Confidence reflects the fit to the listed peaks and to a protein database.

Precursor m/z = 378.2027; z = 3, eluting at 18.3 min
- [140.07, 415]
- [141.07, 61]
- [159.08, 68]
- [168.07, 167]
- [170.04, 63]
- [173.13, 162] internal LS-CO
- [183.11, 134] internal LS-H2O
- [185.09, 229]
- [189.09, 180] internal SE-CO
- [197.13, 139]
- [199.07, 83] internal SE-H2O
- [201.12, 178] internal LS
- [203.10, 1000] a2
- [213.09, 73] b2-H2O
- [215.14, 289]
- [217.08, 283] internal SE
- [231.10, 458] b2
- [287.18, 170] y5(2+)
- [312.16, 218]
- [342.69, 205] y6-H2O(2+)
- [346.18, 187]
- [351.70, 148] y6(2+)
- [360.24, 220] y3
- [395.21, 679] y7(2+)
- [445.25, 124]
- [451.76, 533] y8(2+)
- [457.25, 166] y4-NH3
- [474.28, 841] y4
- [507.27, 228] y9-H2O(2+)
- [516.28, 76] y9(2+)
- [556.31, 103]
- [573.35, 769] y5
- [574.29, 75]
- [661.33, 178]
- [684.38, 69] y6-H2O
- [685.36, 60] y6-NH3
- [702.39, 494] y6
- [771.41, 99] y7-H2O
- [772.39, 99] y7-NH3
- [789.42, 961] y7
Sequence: TELSEVNGRK - near certain, 99%
Chemical formula: C46H81N15O18
Calculated mass: 1131.5884 Da
Matched intensity: 78%
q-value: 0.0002
Taxon: Rhodotorula toruloides
Stretches of unproven order: G8-K10

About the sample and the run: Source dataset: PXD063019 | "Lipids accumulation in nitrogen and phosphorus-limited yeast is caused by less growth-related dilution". Organisms in this study: Yarrowia lipolytica and Rhodotorula toruloides. Protease used: trypsin. Fragmentation was done with HCD.